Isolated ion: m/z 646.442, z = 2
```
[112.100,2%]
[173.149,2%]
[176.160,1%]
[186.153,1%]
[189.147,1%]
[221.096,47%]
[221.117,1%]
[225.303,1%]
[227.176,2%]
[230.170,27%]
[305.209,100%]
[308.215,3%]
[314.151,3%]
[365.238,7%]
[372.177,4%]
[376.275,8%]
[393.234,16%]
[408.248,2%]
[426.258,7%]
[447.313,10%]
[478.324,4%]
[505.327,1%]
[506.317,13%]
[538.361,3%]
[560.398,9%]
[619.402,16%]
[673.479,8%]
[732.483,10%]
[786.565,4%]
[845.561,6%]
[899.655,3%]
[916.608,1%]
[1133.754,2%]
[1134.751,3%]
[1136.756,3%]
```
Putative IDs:
1. [TMT6plex]-YLLLLAK[TMT6plex], very strong
Elemental formula: C58[13C]8H112N10[15N]2O13 | Calculated monoisotopic mass: 1290.8681 Da | Bond coverage: 6 of 6 | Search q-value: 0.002 | Precursor neutral mass: 1290.869 Da | Residues whose order the peaks leave open: none
Annotation: 230.170 = whole tag | 365.238 = a1 | 376.275 = y1 | 393.234 = b1 | 447.313 = y2 | 478.324 = a2 | 506.317 = b2 | 560.398 = y3 | 619.402 = b3 | 673.479 = y4 | 732.483 = b4 | 786.565 = y5 | 845.561 = b5 | 899.655 = y6 | 916.608 = b6

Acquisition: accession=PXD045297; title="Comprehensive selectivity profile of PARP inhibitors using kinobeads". The origin of the sample is Homo sapiens. Conditions of this sample: material: lysate mix of HEK293, K-562, HepG2 cells and placenta; method: kinobeads pull-down, TMT labelled. Protein cleavage by trypsin.